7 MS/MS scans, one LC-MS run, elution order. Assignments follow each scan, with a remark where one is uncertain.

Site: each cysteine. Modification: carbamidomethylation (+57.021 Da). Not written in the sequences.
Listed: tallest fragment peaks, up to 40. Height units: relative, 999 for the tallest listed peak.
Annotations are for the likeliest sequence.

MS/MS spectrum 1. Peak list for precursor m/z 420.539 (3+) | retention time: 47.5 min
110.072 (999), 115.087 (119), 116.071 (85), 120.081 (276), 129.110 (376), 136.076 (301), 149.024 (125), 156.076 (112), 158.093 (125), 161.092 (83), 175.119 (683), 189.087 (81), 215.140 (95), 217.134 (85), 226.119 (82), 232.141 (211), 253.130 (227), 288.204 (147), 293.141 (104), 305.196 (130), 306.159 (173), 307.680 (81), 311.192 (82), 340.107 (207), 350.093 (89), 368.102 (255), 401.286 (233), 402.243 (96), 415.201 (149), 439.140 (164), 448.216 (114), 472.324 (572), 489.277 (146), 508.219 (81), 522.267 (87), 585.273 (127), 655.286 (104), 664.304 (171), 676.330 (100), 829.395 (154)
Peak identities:
175.12 y1
232.14 y2
448.22 y4
585.27 y5
293.14 y5^2
829.40 y7
415.20 y7^2
189.09 b2
158.09 y1-NH3
161.09 a2
655.29 internal PFHSEG
110.07 immonium H
120.08 immonium F
Peptide: TSEIPFHSEGR, probability 0.99
Modified residues: none
Theoretical neutral mass: 1258.5942 Da
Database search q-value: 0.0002
From protein: Protein C1orf43 (C1orf43, Q9BWL3)
Order taken from the database: T1-S2, E3-I4, P5-F6, S8-E9

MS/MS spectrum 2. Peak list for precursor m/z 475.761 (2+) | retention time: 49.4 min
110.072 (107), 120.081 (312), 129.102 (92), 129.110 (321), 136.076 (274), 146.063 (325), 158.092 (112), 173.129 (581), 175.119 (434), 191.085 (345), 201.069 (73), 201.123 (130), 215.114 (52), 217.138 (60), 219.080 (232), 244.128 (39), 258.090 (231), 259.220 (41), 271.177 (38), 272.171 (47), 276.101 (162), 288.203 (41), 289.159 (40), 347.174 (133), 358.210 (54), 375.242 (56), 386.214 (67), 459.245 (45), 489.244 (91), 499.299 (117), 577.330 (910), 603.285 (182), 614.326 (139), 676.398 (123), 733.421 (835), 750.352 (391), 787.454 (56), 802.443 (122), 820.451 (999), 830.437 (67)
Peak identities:
175.12 y1
499.30 b5
158.09 y1-NH3
215.11 y2-NH3
136.08 immonium Y
Peptide: ARTVAGYGR, probability 0.40 / RASALYGGR, probability 0.20
Another sequence also explains some of the peaks.

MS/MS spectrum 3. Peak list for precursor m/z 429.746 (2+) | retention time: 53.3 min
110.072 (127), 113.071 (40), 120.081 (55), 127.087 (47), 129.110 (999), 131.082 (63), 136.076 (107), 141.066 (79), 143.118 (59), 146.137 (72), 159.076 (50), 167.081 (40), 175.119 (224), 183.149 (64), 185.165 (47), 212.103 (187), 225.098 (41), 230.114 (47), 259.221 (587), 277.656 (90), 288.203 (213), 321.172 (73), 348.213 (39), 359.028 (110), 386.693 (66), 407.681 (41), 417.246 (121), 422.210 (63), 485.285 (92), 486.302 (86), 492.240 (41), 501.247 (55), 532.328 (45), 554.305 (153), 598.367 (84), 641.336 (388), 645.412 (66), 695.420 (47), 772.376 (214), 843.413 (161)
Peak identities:
175.12 y1
485.29 y4
598.37 y5
695.42 y6
348.21 y6^2
136.08 immonium Y
Peptide: YPIVNPR, probability 0.90
Modified residues: none
Theoretical neutral mass: 857.4759 Da
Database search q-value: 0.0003
From protein: Hyaluronan and proteoglycan link protein 4 (HAPLN4, Q86UW8)
Order taken from the database: V4-P6

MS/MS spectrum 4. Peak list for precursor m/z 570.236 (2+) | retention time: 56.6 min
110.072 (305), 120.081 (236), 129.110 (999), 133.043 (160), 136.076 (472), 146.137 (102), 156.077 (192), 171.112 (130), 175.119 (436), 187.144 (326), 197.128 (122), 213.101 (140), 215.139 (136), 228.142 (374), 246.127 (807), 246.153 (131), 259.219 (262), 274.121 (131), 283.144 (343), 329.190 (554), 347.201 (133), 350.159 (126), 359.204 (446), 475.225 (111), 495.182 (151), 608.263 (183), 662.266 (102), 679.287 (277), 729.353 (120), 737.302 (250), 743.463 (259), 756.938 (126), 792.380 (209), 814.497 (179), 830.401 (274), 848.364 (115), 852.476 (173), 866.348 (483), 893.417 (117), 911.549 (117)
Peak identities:
175.12 y1
495.18 y3
608.26 y4
737.30 y5
866.35 y6
274.12 b2
133.04 a1
246.13 a2
Peptide: CLEELCCR, probability 0.99
Modified residues: only the fixed ones
Theoretical neutral mass: 1138.4569 Da
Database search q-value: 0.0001
From protein: P2X purinoceptor 7 (P2RX7, Q99572)
Order taken from the database: C1-L2

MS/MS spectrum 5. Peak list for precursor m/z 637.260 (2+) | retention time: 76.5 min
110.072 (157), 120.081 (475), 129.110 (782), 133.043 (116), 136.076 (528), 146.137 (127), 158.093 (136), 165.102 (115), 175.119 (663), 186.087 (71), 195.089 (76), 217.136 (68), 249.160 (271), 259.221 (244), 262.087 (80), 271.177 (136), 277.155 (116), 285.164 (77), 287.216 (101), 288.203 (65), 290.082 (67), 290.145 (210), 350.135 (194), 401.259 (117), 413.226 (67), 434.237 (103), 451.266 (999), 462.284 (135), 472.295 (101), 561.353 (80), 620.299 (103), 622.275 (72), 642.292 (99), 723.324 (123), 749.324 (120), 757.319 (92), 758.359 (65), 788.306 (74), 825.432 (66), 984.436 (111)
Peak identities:
175.12 y1
622.28 y4
723.32 y5
984.44 y7
290.08 b2
158.09 y1-NH3
133.04 a1
262.09 a2
120.08 immonium F
Peptide: CENFTTCWR, probability 0.99
Modified residues: only the fixed ones
Theoretical neutral mass: 1272.5016 Da
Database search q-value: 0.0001
From protein: Dystonin (DST, Q03001)
Order taken from the database: C1-E2, N3-F4, T6-W8

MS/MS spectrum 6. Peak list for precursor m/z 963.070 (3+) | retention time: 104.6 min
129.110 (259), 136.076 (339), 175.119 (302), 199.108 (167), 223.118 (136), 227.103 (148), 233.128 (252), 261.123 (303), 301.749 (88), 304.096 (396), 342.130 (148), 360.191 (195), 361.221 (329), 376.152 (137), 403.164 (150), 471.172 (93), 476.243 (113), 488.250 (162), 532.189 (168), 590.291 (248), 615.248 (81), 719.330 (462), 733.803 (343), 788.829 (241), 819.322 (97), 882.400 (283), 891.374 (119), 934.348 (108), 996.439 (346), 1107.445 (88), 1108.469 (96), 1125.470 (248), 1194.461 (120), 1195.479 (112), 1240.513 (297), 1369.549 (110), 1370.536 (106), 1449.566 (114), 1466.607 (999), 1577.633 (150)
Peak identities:
175.12 y1
361.22 y3
476.24 y4
590.29 y5
719.33 y6
882.40 y7
996.44 y8
1125.47 y9
1240.51 y10
1369.55 y11
1466.61 y12
733.80 y12^2
304.10 b3
403.16 b4
819.32 b8
934.35 b9
1194.46 b11
1108.47 y9-NH3
1449.57 y12-NH3
1577.63 y13-NH3
788.83 y13-H2O^2
615.25 b6-H2O
199.11 internal PE-CO
227.10 internal PE
233.13 internal PY-CO
261.12 internal PY
342.13 internal PED
360.19 internal PYV
376.15 internal DPY
471.17 internal PEDE
488.25 internal PYVQ
136.08 immonium Y
Peptide: GDMVTEDADPYVQPEDENYENDSVR, probability 0.99
Modified residues: none
Theoretical neutral mass: 2886.1774 Da
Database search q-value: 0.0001
From protein: Dystrobrevin alpha (DTNA, Q9Y4J8)
Order taken from the database: G1-M3, T5-A8, P10-Y11, V12-Q13, S23-V24

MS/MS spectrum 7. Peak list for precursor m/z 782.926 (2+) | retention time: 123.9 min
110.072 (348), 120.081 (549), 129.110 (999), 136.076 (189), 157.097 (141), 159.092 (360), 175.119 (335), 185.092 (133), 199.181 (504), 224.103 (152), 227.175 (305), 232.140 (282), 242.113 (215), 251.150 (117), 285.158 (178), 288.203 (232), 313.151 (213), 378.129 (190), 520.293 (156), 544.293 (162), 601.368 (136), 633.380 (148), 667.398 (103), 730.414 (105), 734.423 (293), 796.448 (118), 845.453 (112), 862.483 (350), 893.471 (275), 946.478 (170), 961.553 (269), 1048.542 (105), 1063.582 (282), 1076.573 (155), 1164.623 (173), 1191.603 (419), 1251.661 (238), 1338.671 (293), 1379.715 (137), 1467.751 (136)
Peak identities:
175.12 y1
288.20 y2
1191.60 y9
1338.67 y10
227.18 b2
667.40 b6
199.18 a2
110.07 immonium H
120.08 immonium F
136.08 immonium Y
Peptide: LLFVHGHFYYIR, probability 0.90
Modified residues: none
Theoretical neutral mass: 1563.8351 Da
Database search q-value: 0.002
From protein: Phospholipid-transporting ATPase IF (ATP11B, Q9Y2G3)
Order taken from the database: V4-G6, H7-Y10

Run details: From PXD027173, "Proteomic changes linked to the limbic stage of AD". Sample origin: Homo sapiens. Experimental condition: material: brain tissue, entorhinal cortex; clinical group: Alzheimer's disease (Braak stage III-IV); extract: NAS-d3 chemical acetylation, unenriched peptides (global proteome and acetylome). Enzyme: trypsin. Acquisition: HCD on Q Exactive HF.